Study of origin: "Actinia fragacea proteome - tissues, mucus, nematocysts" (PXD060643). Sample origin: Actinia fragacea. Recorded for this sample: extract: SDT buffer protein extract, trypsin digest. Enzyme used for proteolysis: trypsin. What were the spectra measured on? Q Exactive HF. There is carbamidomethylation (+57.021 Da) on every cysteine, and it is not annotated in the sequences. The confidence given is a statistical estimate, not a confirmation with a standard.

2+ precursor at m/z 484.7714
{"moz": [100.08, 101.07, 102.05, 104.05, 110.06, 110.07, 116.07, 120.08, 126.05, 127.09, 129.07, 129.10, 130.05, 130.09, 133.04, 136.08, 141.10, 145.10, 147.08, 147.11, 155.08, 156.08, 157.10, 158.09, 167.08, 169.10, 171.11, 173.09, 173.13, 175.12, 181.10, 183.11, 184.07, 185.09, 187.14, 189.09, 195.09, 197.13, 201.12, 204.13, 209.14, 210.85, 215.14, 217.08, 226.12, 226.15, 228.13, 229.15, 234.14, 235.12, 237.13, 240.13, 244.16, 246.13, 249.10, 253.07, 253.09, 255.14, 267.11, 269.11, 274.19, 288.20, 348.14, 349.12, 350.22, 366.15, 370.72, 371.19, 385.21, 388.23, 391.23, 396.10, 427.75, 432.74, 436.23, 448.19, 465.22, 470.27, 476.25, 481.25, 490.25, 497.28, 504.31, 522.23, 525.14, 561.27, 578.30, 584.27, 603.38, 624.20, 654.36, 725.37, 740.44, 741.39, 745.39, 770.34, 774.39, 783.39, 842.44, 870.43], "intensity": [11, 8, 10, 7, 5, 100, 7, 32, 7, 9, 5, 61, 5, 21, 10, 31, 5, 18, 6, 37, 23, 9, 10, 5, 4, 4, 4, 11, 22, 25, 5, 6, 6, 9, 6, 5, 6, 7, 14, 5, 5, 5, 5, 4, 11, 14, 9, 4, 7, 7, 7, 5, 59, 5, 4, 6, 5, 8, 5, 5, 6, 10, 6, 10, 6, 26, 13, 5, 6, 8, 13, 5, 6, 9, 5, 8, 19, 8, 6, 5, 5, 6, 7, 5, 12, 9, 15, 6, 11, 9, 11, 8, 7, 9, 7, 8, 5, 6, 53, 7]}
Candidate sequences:
1. NNHVIFPK (prob. 0.99)
Formula: C45H69N13O11
Precursor mass error: +4.4 ppm
Explained intensity: 43%
Order taken from the database: none
Fragment assignments: {"immonium H": 110.07, "immonium F": 120.08, "y1-H2O": 129.10, "y1-NH3": 130.09, "y1": 147.11, "y2-H2O": 226.15, "y2": 244.16, "b3-H2O": 348.14, "b3-NH3": 349.12, "internal-HVI": 350.22, "b3": 366.15, "y6²⁺": 370.72, "y3": 391.23, "y7²⁺": 427.75, "b4-NH3": 448.19, "b4": 465.22, "precursor-NH3²⁺": 476.25, "internal-HVIF": 497.28, "y4": 504.31, "b5-NH3": 561.27, "b5": 578.30, "y5": 603.38, "b6": 725.37, "y6": 740.44}